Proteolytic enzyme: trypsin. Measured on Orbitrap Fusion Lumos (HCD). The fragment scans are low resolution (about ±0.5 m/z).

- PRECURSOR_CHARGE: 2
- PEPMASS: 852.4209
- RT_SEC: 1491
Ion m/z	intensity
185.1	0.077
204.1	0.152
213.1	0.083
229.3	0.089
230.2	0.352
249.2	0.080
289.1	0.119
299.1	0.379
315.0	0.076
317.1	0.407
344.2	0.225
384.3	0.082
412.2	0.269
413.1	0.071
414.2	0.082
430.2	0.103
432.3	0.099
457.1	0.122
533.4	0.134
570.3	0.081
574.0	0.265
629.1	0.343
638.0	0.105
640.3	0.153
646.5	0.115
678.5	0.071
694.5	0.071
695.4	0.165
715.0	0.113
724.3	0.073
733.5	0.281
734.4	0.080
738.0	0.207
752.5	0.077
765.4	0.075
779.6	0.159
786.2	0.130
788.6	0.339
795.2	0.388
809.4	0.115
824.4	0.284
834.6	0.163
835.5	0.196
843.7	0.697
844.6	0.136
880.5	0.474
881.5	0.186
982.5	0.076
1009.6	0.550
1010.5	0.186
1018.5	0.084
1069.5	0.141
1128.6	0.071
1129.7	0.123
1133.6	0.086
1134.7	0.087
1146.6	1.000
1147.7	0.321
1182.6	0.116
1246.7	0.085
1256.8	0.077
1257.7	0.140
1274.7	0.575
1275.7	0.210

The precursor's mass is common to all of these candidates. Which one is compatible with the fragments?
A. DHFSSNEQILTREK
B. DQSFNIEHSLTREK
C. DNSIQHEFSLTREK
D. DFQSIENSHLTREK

Choose C, DNSIQHEFSLTREK. Matched b and y ions stand at 7 for A, 8 for B, 21 for C and 7 for D.

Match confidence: very strong
Fragment ions: 432.3 (y3 +REK); 533.4 (y4 +T); 646.5 (y5 +L); 733.5 (y6 +S); 880.5 (y7 +F); 1009.6 (y8 +E); 1146.6 (y9 +H); 574.0 (y9^2); 1274.7 (y10 +Q); 638.0 (y10^2); 694.5 (y11^2 +I); 738.0 (y12^2 +S); 795.2 (y13^2 +N); 230.2 (b2 +DN); 317.1 (b3 +S); 430.2 (b4 +I); 695.4 (b6 +QH); 824.4 (b7 +E); 715.0 (b12^2); 779.6 (b13^2 +E); 414.2 (y3-H2O); 1128.6 (y9-H2O); 1256.8 (y10-H2O); 213.1 (b2-NH3); 299.1 (b3-H2O); 412.2 (b4-H2O); 678.5 (b6-NH3); 289.1 (a3); 843.7 (prec-H2O^2); 734.4 (y6 isotope); 881.5 (y7 isotope); 1010.5 (y8 isotope); 1147.7 (y9 isotope); 1275.7 (y10 isotope)